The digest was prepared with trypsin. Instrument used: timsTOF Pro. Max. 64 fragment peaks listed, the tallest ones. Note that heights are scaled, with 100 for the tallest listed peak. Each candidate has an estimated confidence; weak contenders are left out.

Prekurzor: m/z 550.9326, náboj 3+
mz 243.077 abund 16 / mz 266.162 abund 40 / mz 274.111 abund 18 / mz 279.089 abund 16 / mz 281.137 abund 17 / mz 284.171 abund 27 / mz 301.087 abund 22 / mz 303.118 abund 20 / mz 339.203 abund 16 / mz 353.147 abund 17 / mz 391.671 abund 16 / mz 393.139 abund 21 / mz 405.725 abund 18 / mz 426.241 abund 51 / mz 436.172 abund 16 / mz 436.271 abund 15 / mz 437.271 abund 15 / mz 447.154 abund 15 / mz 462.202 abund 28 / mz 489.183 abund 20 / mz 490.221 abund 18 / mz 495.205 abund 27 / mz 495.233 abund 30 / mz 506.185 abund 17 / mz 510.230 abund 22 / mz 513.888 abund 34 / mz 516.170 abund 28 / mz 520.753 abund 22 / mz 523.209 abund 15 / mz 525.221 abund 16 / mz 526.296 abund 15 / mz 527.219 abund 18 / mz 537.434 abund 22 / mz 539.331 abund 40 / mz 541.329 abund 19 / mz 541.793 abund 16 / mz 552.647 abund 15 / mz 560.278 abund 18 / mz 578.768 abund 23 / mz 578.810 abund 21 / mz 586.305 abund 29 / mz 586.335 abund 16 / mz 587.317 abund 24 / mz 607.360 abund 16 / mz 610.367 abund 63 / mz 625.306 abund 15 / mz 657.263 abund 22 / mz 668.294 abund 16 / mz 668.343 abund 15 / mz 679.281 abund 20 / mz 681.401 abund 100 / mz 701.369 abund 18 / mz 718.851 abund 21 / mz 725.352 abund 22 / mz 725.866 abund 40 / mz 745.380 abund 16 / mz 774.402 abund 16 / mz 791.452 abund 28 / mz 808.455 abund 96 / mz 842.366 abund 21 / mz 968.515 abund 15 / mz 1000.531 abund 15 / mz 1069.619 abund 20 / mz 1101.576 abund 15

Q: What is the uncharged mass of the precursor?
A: 1649.776 Da, found by subtracting 1.00728 from the m/z and multiplying the difference by 3.

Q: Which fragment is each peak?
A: 284.171 [y2+ +HK], 426.241 [y4+ +AA], 539.331 [y5+ +I], 610.367 [y6+ +A], 681.401 [y7+ +A], 586.305 [y11++], 725.352 [y13++ +DY], 679.281 [b6+], 266.162 [y2-H2O+]

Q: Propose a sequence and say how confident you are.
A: NSDYAQYQAAIAAHK, 99%

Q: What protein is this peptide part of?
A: Efflux transporter periplasmic adaptor subunit (BKM63_20965, A0A1J7CE88), residues 150 to 164.

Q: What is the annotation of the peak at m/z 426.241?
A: The ion y4+ gives the peak at m/z 426.241; it corresponds to the last 4 residues (AAHK), charge 1+.